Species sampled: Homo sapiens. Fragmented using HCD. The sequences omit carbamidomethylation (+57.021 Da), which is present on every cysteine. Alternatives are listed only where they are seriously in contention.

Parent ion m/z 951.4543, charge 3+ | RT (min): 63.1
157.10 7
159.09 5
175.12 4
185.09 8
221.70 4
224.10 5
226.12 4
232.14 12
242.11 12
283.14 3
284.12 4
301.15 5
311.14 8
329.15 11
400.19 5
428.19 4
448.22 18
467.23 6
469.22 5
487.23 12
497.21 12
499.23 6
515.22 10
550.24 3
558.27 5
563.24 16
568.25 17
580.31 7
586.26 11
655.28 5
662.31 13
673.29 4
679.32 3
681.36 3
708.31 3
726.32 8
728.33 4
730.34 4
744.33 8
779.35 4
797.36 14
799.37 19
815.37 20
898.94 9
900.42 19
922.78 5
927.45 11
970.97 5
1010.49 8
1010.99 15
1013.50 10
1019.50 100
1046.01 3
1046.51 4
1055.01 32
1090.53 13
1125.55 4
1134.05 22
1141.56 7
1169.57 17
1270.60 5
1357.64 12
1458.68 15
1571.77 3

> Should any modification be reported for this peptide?
None to report.

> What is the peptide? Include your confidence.
SPGSWASAAPSGPQLTSEQLTHVDSEGR
Chance of being right: 0.99

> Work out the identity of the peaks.
157.10 [a2], 159.09 [imm(W)], 175.12 [y1], 185.09 [b2], 224.10 [b3-H2O], 226.12 [int(PQ)], 232.14 [y2], 242.11 [b3], 283.14 [int(GPQ)], 301.15 [a4], 311.14 [b4-H2O], 329.15 [b4], 400.19 [y7++], 428.19 [int(PGSW)], 448.22 [y4], 467.23 [int(PSGPQ)], 487.23 [a5], 497.21 [b5-H2O], 499.23 [int(PGSWA)], 515.22 [b5], 558.27 [a6], 563.24 [y5], 568.25 [b6-H2O], 580.31 [int(PSGPQL)], 586.26 [b6], 655.28 [b7-H2O], 662.31 [y6], 673.29 [b7], 679.32 [y12++], 726.32 [b8-H2O], 744.33 [b8], 797.36 [b9-H2O], 799.37 [y7], 815.37 [b9], 898.94 [y16++], 900.42 [y8], 927.45 [y17++], 970.97 [y18++], 1010.49 [y19-H2O++], 1010.99 [y19-NH3++], 1013.50 [y9], 1019.50 [y19++], 1046.01 [y20-H2O++], 1046.51 [y20-NH3++], 1055.01 [y20++], 1090.53 [y21++], 1134.05 [y22++], 1141.56 [y10], 1169.57 [y23++], 1270.60 [y11], 1357.64 [y12], 1458.68 [y13], 1571.77 [y14]

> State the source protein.
Molybdenum cofactor biosynthesis protein 1 (MOCS1, Q9NZB8), residues 463 to 490.

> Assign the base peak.
m/z 1019.50 corresponds to y19++, i.e. the last 19 residues (PSGPQLTSEQLTHVDSEGR), charge 2+.

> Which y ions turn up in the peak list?
y1, y2, y4, y5, y6, y7, y8, y9, y10, y11, y12, y13, y14, y16, y17, y18, y19, y20, y21, y22 and y23.